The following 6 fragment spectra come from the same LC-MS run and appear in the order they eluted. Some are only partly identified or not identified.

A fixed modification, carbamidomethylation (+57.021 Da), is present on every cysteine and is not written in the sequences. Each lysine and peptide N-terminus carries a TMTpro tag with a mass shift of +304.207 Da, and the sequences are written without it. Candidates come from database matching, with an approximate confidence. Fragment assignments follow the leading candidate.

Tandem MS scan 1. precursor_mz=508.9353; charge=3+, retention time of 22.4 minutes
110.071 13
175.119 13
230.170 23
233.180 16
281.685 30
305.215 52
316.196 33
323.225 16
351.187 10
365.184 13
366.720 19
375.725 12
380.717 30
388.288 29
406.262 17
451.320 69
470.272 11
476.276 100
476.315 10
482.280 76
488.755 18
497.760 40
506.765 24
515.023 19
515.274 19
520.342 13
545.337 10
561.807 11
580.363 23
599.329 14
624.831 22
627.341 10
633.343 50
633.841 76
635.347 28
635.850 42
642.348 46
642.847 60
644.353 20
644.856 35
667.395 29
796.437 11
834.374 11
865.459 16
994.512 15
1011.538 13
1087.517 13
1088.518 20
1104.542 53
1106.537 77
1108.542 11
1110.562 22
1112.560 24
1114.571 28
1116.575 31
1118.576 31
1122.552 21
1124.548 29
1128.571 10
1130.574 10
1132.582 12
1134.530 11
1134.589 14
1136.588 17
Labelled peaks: 451.32 y1+ | 580.36 y2+ | 667.40 y3+ | 796.44 y4+ | 406.26 b1+ | 281.69 b2++ | 365.18 b3++ | 865.46 y5-H3PO4+ | 545.34 b2-NH3+ | 316.20 b3-H3PO4++ | 380.72 b4-H3PO4++ | 488.76 b6-H3PO4++ | 476.28 parent-H3PO4+++ | 305.22 intact tag
Suggested sequence: TRS(ph)ESEK, probability 99%

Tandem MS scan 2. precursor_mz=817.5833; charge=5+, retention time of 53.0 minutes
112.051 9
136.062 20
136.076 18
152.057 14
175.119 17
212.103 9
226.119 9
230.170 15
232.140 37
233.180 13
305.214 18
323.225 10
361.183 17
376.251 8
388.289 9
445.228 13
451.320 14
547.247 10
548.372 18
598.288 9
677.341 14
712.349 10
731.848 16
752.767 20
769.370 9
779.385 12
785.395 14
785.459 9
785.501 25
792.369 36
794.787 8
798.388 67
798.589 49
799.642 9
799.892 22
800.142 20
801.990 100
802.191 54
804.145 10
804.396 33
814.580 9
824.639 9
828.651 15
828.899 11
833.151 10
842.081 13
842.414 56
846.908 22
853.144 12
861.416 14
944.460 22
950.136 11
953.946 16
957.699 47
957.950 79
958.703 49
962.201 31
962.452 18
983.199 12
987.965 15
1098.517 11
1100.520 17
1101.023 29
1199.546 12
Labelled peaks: 175.12 y1+ | 232.14 y2+ | 361.18 y3+ | 547.25 y5+ | 445.23 y8++ | 712.35 y14++ | 769.37 y16++ | 987.97 y21++ | 1100.52 y23++ | 842.08 y26+++ | 376.25 b1+ | 677.34 b4+ | 792.37 b5+ | 1098.52 y10-NH3+ | 598.29 y11-NH3++ | 731.85 b11-H3PO4++ | 136.08 imm Y | 305.21 intact tag | 1101.02 y23++ isotope
Suggested sequence: AEGDDYGQPRS(ph)PARPQPGEGPGGPGGPPEVSRGEEGR, probability 80%; alternatively AEGDDY(ph)GQPRSPARPQPGEGPGGPGGPPEVSRGEEGR, probability 5%

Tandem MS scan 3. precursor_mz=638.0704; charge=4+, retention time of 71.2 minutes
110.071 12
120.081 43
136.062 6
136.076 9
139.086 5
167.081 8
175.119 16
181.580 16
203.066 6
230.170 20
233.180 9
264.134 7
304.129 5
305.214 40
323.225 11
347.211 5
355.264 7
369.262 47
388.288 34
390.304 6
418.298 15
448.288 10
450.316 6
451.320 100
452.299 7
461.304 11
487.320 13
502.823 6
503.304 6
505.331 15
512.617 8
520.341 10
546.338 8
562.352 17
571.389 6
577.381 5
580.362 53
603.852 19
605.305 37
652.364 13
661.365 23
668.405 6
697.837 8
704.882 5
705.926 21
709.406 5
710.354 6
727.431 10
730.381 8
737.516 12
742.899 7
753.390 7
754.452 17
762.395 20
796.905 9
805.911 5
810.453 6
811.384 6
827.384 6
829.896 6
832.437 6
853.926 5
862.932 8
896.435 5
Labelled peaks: 451.32 y1+ | 580.36 y2+ | 727.43 y3+ | 737.52 b1+ | 369.26 b1++ | 710.35 b7++ | 811.38 b9++ | 562.35 y2-H2O+ | 452.30 b3-H3PO4++ | 502.82 b4-H3PO4++ | 546.34 b5-H3PO4++ | 603.85 b6-H3PO4++ | 661.37 b7-H3PO4++ | 704.88 b8-H3PO4++ | 762.40 b9-H3PO4++ | 805.91 b10-H3PO4++ | 862.93 b11-H3PO4++ | 203.07 int SD | 120.08 imm F | 305.21 intact tag
Suggested sequence: KPS(ph)TSDDSDSNFEK, probability 65%; alternatively KPST(ph)SDDSDSNFEK, probability 30%

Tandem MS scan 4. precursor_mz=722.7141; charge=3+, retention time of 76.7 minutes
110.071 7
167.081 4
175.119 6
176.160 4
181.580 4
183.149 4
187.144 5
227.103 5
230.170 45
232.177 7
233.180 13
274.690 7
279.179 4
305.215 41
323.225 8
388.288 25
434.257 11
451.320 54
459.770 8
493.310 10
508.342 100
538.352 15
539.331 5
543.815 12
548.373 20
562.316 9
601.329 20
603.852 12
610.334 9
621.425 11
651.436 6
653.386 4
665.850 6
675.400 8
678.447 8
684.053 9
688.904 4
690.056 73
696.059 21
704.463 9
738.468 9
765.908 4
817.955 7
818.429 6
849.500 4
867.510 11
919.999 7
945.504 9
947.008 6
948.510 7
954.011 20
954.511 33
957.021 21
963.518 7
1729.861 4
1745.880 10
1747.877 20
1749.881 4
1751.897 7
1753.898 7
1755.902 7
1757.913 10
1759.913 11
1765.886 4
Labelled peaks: 451.32 y1+ | 538.35 y2+ | 651.44 y3+ | 738.47 y4+ | 867.51 y5+ | 434.26 b1+ | 562.32 b3+ | 675.40 b4+ | 459.77 b6++ | 849.50 y5-H2O+ | 817.96 y13-H3PO4++ | 543.82 b8-H3PO4++ | 601.33 b9-H3PO4++ | 665.85 b10-H3PO4++ | 765.91 b12-H3PO4++ | 690.06 parent-H3PO4+++ | 305.22 intact tag
Suggested sequence: EGALSRVS(ph)DESLSK, probability 90%; alternatively EGALS(ph)RVSDESLSK, probability 5%

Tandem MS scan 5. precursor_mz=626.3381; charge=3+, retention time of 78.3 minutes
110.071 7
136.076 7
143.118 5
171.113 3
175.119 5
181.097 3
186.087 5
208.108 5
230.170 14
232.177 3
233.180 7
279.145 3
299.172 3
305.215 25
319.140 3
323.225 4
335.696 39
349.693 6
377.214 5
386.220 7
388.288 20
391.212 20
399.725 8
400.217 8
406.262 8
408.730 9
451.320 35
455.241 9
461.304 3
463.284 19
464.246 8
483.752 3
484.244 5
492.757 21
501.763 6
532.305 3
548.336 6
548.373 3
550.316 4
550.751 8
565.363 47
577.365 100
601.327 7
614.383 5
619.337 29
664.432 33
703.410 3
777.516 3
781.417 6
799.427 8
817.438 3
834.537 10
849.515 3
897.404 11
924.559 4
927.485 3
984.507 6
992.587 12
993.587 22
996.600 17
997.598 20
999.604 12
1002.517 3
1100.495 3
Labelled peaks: 451.32 y1+ | 565.36 y2+ | 664.43 y3+ | 777.52 y4+ | 834.54 y5+ | 406.26 b1+ | 463.28 b2+ | 550.32 b3+ | 1100.50 b8+ | 548.34 y2-NH3+ | 532.31 b3-H2O+ | 619.34 b4-H3PO4+ | 817.44 b6-H3PO4+ | 897.40 b6-H2O+ | 1002.52 b8-H3PO4+ | 299.17 int QGI | 400.22 int TQGI | 305.22 intact tag
Suggested sequence: TGSS(ph)PTQGIVNK, probability 95%

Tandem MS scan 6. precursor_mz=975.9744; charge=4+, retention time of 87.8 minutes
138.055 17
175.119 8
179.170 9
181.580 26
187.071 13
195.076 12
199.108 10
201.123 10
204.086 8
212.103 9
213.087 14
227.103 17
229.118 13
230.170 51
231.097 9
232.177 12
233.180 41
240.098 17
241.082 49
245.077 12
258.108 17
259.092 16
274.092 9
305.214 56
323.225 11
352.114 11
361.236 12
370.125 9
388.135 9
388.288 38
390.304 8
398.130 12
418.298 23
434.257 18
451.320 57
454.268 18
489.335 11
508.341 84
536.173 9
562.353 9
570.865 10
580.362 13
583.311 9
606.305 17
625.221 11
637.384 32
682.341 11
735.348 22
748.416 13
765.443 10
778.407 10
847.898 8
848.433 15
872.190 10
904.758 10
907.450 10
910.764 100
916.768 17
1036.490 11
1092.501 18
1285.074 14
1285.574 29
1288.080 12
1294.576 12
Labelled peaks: 451.32 y1+ | 580.36 y2+ | 570.87 y4++ | 434.26 b1+ | 606.31 b3+ | 735.35 b4+ | 848.43 b5+ | 1092.50 b7+ | 562.35 y2-H2O+ | 305.21 intact tag
Suggested sequence: EGDELEDNGKNFYES(ph)DDDQKEK, probability 55%; alternatively EGDELEDNGKNFY(ph)ESDDDQKEK, probability 35%

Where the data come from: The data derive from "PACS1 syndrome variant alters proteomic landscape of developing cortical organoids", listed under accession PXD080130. Origin (species): Homo sapiens. The sample: material: cortical organoids. Proteolysis: trypsin. Setup: Orbitrap Fusion Lumos, HCD.